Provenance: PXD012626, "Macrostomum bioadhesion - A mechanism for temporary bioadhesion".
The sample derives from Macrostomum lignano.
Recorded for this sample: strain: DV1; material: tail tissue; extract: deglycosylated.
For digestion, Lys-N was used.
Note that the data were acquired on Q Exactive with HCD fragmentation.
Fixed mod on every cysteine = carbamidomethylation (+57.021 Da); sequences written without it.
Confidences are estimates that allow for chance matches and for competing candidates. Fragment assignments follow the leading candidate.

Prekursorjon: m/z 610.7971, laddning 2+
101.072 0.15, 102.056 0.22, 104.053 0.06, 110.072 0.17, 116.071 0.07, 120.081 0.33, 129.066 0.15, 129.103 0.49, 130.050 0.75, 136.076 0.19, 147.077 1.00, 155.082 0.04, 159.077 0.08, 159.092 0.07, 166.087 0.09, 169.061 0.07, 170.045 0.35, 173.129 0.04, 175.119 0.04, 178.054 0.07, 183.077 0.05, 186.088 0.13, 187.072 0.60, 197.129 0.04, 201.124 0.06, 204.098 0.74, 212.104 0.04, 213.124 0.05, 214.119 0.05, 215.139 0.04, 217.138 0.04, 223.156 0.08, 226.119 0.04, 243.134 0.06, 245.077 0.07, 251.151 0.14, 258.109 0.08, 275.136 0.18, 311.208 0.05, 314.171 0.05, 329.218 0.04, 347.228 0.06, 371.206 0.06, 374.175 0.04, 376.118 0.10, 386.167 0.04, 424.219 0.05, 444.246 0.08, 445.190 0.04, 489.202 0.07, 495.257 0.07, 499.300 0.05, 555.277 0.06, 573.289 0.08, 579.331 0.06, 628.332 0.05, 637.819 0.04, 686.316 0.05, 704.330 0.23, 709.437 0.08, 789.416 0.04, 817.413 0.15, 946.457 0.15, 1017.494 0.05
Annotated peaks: 101.072 Q immonium | 102.056 E immonium | 104.053 M immonium | 129.066 y1-H2O | 130.050 y1-NH3 | 147.077 y1 | 173.129 internal SI-CO | 186.088 y2-H2O | 187.072 y2-NH3 | 201.124 internal SI | 204.098 y2 | 215.139 internal IE-CO | 243.134 internal IE | 245.077 internal DE | 258.109 y3-NH3 | 275.136 y3 | 311.208 b3-H2O | 314.171 internal IEA | 329.218 b3 | 374.175 internal EMI | 376.118 internal DEM | 386.167 y4-H2O | 444.246 b4 | 489.202 internal IDEM | 555.277 b5-H2O | 573.289 b5 | 686.316 b6-H2O | 704.330 b6 | 789.416 a7 | 817.413 b7 | 946.457 b8 | 1017.494 b9
Candidates, best first:
#1 KSIDEMIEAGQ | confident, 99%
Modifications: none; Theoretical neutral mass: 1219.5755 Da; Mass error: +3.4 ppm; Share of listed intensity explained: 64%; Bond coverage: 8 of 10; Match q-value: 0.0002; Observed mass: 1219.580 Da; Stretches of unproven order: K1-I3